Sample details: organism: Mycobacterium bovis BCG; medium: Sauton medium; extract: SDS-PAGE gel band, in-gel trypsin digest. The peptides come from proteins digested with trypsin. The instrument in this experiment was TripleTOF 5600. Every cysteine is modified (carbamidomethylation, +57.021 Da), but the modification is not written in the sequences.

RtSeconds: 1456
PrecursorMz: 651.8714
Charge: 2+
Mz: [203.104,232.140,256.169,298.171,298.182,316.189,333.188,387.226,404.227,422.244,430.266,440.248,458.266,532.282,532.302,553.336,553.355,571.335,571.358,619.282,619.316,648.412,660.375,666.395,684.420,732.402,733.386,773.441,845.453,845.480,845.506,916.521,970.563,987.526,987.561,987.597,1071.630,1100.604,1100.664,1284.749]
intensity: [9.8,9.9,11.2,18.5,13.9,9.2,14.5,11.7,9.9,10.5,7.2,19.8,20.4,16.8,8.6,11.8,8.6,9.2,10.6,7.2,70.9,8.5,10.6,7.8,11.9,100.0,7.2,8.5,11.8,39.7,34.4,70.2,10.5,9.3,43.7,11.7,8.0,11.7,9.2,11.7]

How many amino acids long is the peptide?
It contains 13 residues.

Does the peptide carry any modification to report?
None to report.

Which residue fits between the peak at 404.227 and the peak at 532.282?
The distance between the peaks is 128.055, which fits the residue mass of glutamine (Q), 128.059.

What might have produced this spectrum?
TTLAALISQATGR, probability 99%

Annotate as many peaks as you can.
| m/z | ion |
|---|---|
| 232.140 | y2 +GR |
| 333.188 | y3 +T |
| 404.227 | y4 +A |
| 532.282 | y5 +Q |
| 619.316 | y6 +S |
| 732.402 | y7 +I |
| 845.480 | y8 +L |
| 916.521 | y9 +A |
| 987.561 | y10 +A |
| 203.104 | b2 +TT |
| 316.189 | b3 +L |
| 387.226 | b4 +A |
| 458.266 | b5 +A |
| 571.335 | b6 +L |
| 684.420 | b7 +I |
| 970.563 | b10 +SQA |
| 298.171 | b3-H2O |
| 440.248 | b5-H2O |
| 553.336 | b6-H2O |
| 430.266 | a5 |

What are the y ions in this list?
y2, y3, y4, y5, y6, y7, y8, y9 and y10.

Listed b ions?
b2, b3, b4, b5, b6, b7 and b10.